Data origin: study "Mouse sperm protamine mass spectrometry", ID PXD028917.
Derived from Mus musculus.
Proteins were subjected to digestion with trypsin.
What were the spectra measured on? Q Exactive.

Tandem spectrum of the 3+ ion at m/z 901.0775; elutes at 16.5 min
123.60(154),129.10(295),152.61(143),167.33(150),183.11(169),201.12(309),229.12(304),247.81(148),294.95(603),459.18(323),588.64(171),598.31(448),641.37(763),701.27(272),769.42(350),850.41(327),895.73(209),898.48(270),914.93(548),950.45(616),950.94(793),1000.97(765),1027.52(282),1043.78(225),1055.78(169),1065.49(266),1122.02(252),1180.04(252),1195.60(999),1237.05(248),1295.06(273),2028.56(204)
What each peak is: {"1195.60": "y10", "1000.97": "y17²⁺", "641.37": "y5", "950.45": "y16²⁺", "914.93": "y15²⁺", "598.31": "y10²⁺", "769.42": "y6", "850.41": "y14²⁺", "459.18": "b4", "201.12": "a2", "229.12": "b2", "1027.52": "y8", "701.27": "b6", "898.48": "y7", "1122.02": "y19²⁺", "1237.05": "y21²⁺"}
Peptide call: LDDDNQTAEN[+0.9840]TC[+57.0215]KPAEEQPQQLR (0.95)
PTMs: deamidation on N10 and carbamidomethylation on C12 | Explained intensity: 63% | Source protein: Sperm-associated microtubule inner protein 10 (Spmip10, Q9D9I1) | Species: Mus musculus | Precursor neutral mass: 2700.211 Da